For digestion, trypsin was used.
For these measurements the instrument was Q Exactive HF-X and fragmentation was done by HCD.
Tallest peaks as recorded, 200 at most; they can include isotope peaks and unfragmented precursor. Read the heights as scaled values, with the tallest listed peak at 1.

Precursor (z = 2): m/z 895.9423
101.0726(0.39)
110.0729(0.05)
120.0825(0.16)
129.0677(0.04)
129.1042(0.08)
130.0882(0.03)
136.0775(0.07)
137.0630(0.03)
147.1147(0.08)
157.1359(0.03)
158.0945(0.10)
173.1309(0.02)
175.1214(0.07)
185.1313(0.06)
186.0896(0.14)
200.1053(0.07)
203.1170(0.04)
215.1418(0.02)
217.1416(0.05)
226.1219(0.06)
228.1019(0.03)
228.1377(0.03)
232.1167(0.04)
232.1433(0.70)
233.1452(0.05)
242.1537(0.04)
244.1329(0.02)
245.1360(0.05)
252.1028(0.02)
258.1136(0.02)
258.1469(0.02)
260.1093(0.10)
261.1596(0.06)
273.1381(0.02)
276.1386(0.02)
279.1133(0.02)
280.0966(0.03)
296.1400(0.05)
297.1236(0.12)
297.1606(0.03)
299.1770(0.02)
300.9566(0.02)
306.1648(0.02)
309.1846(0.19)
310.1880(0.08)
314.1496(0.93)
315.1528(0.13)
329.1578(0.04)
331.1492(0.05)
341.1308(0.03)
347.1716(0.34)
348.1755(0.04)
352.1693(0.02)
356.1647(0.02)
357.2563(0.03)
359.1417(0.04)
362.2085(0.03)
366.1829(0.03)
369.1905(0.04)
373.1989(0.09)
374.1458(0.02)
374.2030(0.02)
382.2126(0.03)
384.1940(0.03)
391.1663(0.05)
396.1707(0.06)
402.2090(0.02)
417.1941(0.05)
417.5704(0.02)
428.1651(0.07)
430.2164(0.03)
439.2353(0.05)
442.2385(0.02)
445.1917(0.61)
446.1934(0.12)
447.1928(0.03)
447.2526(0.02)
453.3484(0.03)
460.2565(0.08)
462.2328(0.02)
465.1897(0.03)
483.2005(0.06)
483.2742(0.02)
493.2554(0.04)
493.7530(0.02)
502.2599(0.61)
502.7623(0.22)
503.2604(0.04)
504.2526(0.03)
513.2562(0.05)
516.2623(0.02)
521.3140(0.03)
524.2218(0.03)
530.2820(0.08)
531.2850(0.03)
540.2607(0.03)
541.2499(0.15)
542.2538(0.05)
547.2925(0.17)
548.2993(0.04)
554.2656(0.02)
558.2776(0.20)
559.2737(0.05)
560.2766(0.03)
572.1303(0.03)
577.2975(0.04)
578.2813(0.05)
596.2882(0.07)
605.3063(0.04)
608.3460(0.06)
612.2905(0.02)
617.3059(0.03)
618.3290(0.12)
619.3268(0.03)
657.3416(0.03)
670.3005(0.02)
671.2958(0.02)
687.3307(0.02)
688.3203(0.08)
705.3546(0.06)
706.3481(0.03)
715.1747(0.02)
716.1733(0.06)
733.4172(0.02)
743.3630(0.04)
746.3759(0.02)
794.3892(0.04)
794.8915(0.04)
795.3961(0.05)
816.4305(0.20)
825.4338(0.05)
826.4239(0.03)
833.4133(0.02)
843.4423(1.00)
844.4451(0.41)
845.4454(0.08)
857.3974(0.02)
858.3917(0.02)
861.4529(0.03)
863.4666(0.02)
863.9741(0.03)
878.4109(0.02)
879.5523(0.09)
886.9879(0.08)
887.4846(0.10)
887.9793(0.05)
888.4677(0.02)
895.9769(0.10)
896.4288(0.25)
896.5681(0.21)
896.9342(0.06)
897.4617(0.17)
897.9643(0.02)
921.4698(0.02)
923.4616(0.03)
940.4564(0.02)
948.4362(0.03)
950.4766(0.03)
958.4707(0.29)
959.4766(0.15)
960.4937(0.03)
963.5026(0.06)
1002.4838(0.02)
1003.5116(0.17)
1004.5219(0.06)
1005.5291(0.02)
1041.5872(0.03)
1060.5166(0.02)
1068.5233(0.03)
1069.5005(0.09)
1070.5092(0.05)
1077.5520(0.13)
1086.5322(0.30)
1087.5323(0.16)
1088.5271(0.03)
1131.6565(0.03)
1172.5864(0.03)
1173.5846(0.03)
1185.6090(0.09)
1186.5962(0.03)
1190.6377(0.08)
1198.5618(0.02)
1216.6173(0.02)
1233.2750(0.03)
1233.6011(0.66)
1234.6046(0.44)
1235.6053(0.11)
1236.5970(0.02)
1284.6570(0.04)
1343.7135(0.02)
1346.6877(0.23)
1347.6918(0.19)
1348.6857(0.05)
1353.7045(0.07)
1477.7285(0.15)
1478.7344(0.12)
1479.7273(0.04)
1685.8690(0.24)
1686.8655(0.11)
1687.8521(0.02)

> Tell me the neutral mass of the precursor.
1789.870 Da, obtained as 2 × (m/z − 1.00728).

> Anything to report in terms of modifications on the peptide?
Modified: yes (deamidation on N14).

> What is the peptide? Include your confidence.
NAQMIFQDPQASLN[Deamidated]GR
Est. probability: 0.99

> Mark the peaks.
101.0726 (immonium Q), 120.0825 (immonium F), 158.0945 (a_2), 175.1214 (y_1), 186.0896 (b_2), 200.1053 (internal AQ), 217.1416 (internal MI-CO), 226.1219 (internal PQ), 232.1433 (y_2), 233.1452 (y_2 isotope), 245.1360 (internal MI), 260.1093 (internal QM), 276.1386 (internal FQ), 296.1400 (b_3-H2O), 297.1236 (b_3-NH3), 297.1606 (internal PQA), 314.1496 (b_3), 315.1528 (b_3 isotope), 331.1492 (internal AQM), 347.1716 (y_3), 348.1755 (y_3 isotope), 384.1940 (internal PQAS), 391.1663 (internal FQD), 417.1941 (a_4), 428.1651 (b_4-NH3), 445.1917 (b_4), 446.1934 (b_4 isotope), 447.1928 (b_4 2nd isotope), 460.2565 (y_4), 504.2526 (internal IFQD), 530.2820 (a_5), 531.2850 (a_5 isotope), 541.2499 (b_5-NH3), 542.2538 (b_5-NH3 isotope), 547.2925 (y_5), 548.2993 (y_5 isotope), 558.2776 (b_5), 617.3059 (y_11++), 618.3290 (y_6), 619.3268 (y_6 isotope), 687.3307 (b_6-H2O), 688.3203 (b_6-NH3), 705.3546 (b_6), 794.3892 (y_14-H2O++), 794.8915 (y_14-H2O++ isotope), 795.3961 (y_14-H2O++ 2nd isotope), 825.4338 (y_8-H2O), 833.4133 (b_7), 843.4423 (y_8), 844.4451 (y_8 isotope), 845.4454 (y_8 2nd isotope), 940.4564 (y_9-H2O), 948.4362 (b_8), 958.4707 (y_9), 959.4766 (y_9 isotope), 1068.5233 (y_10-H2O), 1069.5005 (y_10-NH3), 1070.5092 (y_10-NH3 isotope), 1086.5322 (y_10), 1087.5323 (y_10 isotope), 1088.5271 (y_10 2nd isotope), 1233.6011 (y_11), 1234.6046 (y_11 isotope), 1235.6053 (y_11 2nd isotope), 1346.6877 (y_12), 1347.6918 (y_12 isotope), 1348.6857 (y_12 2nd isotope), 1477.7285 (y_13), 1478.7344 (y_13 isotope), 1479.7273 (y_13 2nd isotope)

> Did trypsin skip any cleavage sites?
Missed sites: 0.